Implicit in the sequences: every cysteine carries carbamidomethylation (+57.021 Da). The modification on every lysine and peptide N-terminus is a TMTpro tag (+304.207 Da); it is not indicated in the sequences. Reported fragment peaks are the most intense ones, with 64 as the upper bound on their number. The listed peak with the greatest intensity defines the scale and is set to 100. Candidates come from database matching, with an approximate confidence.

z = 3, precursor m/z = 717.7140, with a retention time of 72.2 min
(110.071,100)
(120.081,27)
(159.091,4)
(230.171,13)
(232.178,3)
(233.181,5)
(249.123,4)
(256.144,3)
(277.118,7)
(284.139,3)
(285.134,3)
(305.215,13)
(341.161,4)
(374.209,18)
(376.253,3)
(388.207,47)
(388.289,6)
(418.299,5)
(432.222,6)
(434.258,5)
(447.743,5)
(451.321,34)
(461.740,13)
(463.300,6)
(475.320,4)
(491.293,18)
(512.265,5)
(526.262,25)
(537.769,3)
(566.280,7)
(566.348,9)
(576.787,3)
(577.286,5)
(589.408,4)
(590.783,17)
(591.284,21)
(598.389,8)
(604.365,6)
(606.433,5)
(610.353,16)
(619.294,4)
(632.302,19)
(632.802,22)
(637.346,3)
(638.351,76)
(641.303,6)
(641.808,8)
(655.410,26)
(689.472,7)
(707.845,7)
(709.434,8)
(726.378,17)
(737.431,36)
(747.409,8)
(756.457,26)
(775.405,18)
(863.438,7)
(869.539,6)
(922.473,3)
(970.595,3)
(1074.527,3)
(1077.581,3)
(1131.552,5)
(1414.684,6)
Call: WFVPWGPNHCDK
Estimated probability: 90%
Monoisotopic mass: 2150.1017 Da
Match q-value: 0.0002
Order taken from the database: F2-V3, P4-W5, P7-N8
Peak identities: 110.071 imm. H, 120.081 imm. F, 159.091 imm. W, 256.144 int PW-CO, 284.139 int PW, 305.215 cleaved tag, 341.161 int PWG, 432.222 y4^2, 451.321 y1, 463.300 a1, 491.293 b1, 537.769 y6^2, 566.280 y7^2, 566.348 y2, 707.845 y9^2, 709.434 a3, 726.378 y3, 737.431 b3, 863.438 y4, 1074.527 y6, 1077.581 b6, 1131.552 y7, 1414.684 y9

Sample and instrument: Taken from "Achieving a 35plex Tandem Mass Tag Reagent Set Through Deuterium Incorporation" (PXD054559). Derived from Homo sapiens. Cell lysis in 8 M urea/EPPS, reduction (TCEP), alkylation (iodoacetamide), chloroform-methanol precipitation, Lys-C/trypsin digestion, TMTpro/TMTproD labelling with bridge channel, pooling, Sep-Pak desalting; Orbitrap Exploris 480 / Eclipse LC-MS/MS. Experimental condition: material: cells. The proteins underwent trypsin digestion. The peptide ions were fragmented by HCD.